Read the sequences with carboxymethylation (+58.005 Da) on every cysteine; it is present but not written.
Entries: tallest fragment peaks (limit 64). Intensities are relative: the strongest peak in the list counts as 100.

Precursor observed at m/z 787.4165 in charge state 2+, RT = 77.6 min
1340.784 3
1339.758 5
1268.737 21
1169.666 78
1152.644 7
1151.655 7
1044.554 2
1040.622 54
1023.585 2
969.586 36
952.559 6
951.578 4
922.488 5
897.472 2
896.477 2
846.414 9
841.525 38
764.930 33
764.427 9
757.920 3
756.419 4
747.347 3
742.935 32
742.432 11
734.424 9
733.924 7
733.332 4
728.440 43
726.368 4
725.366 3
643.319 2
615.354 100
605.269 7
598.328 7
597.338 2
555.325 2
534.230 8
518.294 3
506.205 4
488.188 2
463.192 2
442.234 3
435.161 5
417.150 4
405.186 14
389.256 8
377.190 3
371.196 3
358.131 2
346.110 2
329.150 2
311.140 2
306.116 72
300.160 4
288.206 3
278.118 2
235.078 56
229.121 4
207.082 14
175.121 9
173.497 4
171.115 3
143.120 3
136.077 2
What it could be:
1. M[Dioxidation]AAVEAQLLPETLR, very likely
Modifications: dioxidation on M1 | Theoretical neutral mass: 1572.8181 Da | Precursor error: +0.2 ppm | Intensity explained: 79% | Bonds covered: 11 of 13 | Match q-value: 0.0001 | Neutral mass: 1572.818 Da | Residues the ladder does not order: M1-A2, P10-E11
Assignments:
y1 175.121
y2 288.206
y3 389.256
y5 615.354
y6 728.440
y7 841.525
y8 969.586
y9 1040.622
y10 1169.666
y11 1268.737
b2 235.078
b3 306.116
b4 405.186
b5 534.230
b6 605.269
b7 733.332
b8 846.414
y5-H2O 597.338
y5-NH3 598.328
y8-H2O 951.578
y8-NH3 952.559
y10-H2O 1151.655
y10-NH3 1152.644
a2 207.082
a3 278.118
a4 377.190
internal-AV-CO 143.120
internal-AV 171.115
internal-VE 229.121
internal-AVE 300.160
internal-EAQ-H2O 311.140
internal-EAQ 329.150
internal-AAVE 371.196
internal-EAQL 442.234

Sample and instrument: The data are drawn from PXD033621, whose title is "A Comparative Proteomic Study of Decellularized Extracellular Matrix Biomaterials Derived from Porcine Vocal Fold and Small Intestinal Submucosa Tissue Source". Sample species: Sus scrofa. The sample: material: small intestinal submucosa; treatment: decellularized (commercial). enzyme=trypsin. Source instrument: Orbitrap Fusion.